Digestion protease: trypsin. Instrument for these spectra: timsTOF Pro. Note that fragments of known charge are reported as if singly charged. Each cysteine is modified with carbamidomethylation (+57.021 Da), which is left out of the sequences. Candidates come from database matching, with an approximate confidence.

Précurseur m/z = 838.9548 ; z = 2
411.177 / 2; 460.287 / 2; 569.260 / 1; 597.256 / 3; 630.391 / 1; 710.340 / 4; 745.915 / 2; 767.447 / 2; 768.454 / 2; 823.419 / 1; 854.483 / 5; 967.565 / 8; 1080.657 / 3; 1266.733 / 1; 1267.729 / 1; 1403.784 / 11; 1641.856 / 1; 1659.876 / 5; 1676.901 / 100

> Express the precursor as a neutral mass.
1675.895 Da, which is the difference m/z − 1.00728 multiplied by 2.

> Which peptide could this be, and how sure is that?
1. WSHWILSHAVALTR, 99%

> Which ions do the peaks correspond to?
prec (1676.901), y12 (1403.784), y9 (967.565), y8 (854.483), b5 (710.340), y10 (1080.657), b4 (597.256), b3 (411.177), y13++ (745.915), y4 (460.287), y7 (767.447), y6 (630.391), b6 (823.419), a4 (569.260), y11 isotope (1267.729), y11 (1266.733)